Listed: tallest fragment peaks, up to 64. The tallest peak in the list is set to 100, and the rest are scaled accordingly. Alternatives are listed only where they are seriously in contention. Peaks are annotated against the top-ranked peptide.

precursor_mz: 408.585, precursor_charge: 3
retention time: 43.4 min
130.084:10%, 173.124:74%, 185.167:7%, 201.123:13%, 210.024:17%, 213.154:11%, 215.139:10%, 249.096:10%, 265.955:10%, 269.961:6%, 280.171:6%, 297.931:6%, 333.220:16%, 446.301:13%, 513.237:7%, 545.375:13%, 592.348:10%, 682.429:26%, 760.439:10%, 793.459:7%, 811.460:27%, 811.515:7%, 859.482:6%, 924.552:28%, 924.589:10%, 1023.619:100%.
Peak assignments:
| m/z | ion |
|---|---|
| 811.460 | y8+ |
| 924.552 | y9+ |
| 1023.619 | y10+ |
| 201.123 | b2+ |
| 130.084 | y1-NH3+ |
| 793.459 | y8-H2O+ |
Proposed peptides:
  SLVLVAPPDGKK [90%]
Modifications: none; Formula: C56H98N14O16; Theoretical neutral mass: 1222.7285 Da; Share of listed intensity explained: 40%; Bonds covered: 3 of 11; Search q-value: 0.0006; Residues the ladder does not order: S1-L2, V5-K12

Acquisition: The protease here was trypsin.